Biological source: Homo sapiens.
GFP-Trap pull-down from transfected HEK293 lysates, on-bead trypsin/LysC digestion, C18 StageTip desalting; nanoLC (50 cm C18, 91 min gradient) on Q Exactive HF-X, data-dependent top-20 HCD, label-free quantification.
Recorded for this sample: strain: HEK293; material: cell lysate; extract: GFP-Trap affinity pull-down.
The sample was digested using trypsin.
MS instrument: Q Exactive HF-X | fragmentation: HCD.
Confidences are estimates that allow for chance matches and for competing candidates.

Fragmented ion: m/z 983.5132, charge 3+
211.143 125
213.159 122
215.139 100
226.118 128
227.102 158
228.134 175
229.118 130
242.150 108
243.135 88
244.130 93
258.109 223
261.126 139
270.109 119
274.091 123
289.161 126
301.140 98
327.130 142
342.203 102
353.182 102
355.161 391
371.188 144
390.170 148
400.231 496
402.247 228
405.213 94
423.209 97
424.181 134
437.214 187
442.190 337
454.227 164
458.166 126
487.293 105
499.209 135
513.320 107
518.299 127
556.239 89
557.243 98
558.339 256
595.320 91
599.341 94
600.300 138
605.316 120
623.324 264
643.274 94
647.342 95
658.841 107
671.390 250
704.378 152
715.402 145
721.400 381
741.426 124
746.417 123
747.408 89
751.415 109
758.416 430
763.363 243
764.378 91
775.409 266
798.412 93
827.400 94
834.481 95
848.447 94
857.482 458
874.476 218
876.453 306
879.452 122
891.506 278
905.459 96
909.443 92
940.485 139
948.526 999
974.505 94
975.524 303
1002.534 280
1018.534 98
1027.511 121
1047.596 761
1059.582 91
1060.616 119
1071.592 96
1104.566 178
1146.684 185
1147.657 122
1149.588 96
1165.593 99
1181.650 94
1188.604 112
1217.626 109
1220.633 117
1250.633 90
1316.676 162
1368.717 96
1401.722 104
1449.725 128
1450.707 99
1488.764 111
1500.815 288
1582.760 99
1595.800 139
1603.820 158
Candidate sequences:
1. LM[Oxidation]EPIYLVEIQCPEQVVGGIYGVLNR - 0.99
Formula: C133H214N32O39S2
Precursor error: -0.3 ppm
Backbone bonds with an ion: 17 of 25
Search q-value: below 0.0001
Protein: Elongation factor 2 (EEF2, P13639)
Measured neutral mass: 2947.518 Da
Order not fixed by the main ion series: L1-M2, P4-I5, I10-Q11, P13-V16, G22-V23, N25-R26
Fragment annotation: [(948.53, "y9"), (1047.60, "y10"), (355.16, "internal PEQ"), (721.40, "y6"), (876.45, "b7"), (975.52, "b8"), (1500.82, "y14"), (891.51, "y8"), (558.34, "y5"), (763.36, "b6"), (402.25, "y3"), (874.48, "y8-NH3"), (1104.57, "b9"), (228.13, "internal GGI"), (454.23, "internal PEQV"), (1603.82, "y15"), (704.38, "y6-NH3"), (390.17, "b3"), (715.40, "internal PIYLVE"), (261.13, "b2"), (600.30, "b5"), (289.16, "y2"), (487.29, "internal PIYL"), (342.20, "internal LVE"), (834.48, "y7")]